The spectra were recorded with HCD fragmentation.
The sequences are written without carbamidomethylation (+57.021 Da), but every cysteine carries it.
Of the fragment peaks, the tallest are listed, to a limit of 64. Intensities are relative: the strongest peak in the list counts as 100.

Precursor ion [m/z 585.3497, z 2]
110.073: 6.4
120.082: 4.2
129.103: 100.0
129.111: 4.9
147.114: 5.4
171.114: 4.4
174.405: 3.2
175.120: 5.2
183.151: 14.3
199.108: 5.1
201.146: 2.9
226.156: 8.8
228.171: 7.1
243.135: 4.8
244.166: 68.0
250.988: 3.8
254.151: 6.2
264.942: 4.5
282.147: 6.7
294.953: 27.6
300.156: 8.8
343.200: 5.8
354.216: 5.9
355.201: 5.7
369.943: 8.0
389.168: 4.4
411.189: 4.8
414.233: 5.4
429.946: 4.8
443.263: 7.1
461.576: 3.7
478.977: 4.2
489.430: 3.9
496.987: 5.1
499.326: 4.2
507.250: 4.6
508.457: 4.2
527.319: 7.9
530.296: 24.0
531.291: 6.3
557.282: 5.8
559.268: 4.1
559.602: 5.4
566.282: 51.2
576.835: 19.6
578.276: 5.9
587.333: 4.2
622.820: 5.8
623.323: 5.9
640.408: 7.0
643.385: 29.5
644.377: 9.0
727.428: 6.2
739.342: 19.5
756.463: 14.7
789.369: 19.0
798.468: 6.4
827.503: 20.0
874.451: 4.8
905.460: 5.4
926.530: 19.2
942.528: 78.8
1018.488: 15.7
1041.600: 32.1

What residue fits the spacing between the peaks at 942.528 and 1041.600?
Subtraction gives 99.072, which matches the residue mass of valine (V) (99.068).

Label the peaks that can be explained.
147.114 -> y1 +K, 244.166 -> y2 +P, 443.263 -> y4 +AQ, 530.296 -> y5 +S, 643.385 -> y6 +L, 756.463 -> y7 +L, 827.503 -> y8 +A, 942.528 -> y9 +D, 1041.600 -> y10 +V, 228.171 -> b2 +KV, 343.200 -> b3 +D, 414.233 -> b4 +A, 527.319 -> b5 +L, 640.408 -> b6 +L, 727.428 -> b7 +S, 798.468 -> b8 +A, 926.530 -> b9 +Q, 129.103 -> y1-H2O, 226.156 -> y2-H2O, 354.216 -> y3-H2O, 355.201 -> y3-NH3, 499.326 -> a5, 576.835 -> p-NH3^2, 300.156 -> internal-DAL

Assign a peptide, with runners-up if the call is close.
KVDALLSAQPK
Reliability: 0.99
Close rivals: none